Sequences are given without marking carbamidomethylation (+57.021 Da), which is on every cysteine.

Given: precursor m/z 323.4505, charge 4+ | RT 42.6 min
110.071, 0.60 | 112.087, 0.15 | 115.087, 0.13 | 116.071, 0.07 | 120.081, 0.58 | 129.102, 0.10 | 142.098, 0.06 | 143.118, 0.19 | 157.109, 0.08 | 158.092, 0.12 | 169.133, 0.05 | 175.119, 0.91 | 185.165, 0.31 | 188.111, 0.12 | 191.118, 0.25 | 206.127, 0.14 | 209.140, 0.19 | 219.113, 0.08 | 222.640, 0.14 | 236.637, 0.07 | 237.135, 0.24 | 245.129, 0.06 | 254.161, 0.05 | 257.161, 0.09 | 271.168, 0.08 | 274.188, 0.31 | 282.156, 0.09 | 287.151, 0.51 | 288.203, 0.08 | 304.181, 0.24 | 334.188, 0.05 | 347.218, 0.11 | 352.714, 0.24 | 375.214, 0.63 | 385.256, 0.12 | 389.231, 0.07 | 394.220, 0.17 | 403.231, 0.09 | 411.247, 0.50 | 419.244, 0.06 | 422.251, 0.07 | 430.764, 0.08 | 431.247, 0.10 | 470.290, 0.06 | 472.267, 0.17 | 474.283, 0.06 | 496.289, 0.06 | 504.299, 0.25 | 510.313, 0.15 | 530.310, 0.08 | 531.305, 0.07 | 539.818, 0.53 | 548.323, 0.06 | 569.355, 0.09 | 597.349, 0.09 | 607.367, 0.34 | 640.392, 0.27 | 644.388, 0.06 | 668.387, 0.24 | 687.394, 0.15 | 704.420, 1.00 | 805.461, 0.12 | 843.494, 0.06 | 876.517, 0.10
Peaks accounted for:
110.071  Imm-H
112.087  Imm-R-NH3
120.081  Imm-F
157.109  y1-H2O
158.092  y1-NH3
175.119  y1
185.165  a2
191.118  int AF-CO
206.127  y3++
209.140  int VH-CO
219.113  int AF
237.135  int VH
254.161  int RP
257.161  y2-NH3
274.188  y2
334.188  int PVH
352.714  y6++
375.214  int AFR
394.220  y3-NH3
411.247  y3
422.251  y7-NH3++
430.764  y7++
472.267  int AFRP
474.283  int VAFR
504.299  y8++
510.313  y4
530.310  int PPVHV
531.305  y9-NH3++
539.818  y9++
569.355  b5-H2O
607.367  y5
687.394  y6-NH3
704.420  y6
843.494  y7-NH3
First choice: LVAFRPPVHVR [99%]
Monoisotopic mass: 1289.7721 Da | Error: +0.6 ppm | Matched intensity: 71% | Bond coverage: 9 of 10 | Protein match: Uncharacterized protein (TGME49_225690, S8G5U5) | Protein positions: 1210-1220 | Protein's organism: Toxoplasma gondii | Order not shown by the fragments: L1-V2

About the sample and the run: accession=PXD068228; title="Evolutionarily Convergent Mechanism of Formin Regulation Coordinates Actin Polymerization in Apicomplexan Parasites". Source organism: Toxoplasma gondii ME49. Proteins were cut into peptides with trypsin. What were the spectra measured on? Orbitrap Eclipse.